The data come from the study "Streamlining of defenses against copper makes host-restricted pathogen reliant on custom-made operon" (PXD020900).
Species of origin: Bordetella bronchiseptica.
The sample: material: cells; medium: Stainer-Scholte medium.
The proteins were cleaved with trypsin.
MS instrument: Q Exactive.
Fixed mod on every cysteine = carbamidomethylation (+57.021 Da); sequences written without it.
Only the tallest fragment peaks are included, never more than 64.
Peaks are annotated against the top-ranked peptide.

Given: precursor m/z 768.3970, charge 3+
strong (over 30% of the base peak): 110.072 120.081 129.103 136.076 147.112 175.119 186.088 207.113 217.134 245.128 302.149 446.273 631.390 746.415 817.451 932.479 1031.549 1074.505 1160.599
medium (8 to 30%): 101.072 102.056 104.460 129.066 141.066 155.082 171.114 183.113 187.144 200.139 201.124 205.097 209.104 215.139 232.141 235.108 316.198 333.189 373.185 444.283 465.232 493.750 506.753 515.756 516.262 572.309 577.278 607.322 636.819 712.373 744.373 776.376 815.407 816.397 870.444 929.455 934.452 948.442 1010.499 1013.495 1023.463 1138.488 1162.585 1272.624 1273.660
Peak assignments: 102.056 = E immonium; 110.072 = H immonium; 171.114 = b2; 175.119 = y1; 186.088 = internal AN; 187.144 = internal TL-CO; 209.104 = internal HA; 215.139 = internal TL; 232.141 = y2; 316.198 = y6++; 333.189 = y3; 446.273 = y4; 465.232 = b9++; 506.753 = b10-H2O++; 515.756 = b10++; 516.262 = b10++ iso1; 572.309 = b11++; 607.322 = b6; 631.390 = y6; 636.819 = b12++; 744.373 = b7; 746.415 = y7; 815.407 = b8; 817.451 = y8; 929.455 = b9; 932.479 = y9; 1010.499 = y19++; 1013.495 = b10-NH3; 1031.549 = y10; 1160.599 = y11; 1272.624 = b12; 1273.660 = y12
Interpretation: LGLDHAHANTLEVDADGKLTGR, 99%
Calculated mass: 2302.1666 Da
Error: +1.1 ppm
Backbone bonds with an ion: 17 of 21
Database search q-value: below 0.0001
Source protein: Phosphoserine phosphatase (serB, A0ABR4RLB3)
Protein positions: 186-207
Species: Bordetella bronchiseptica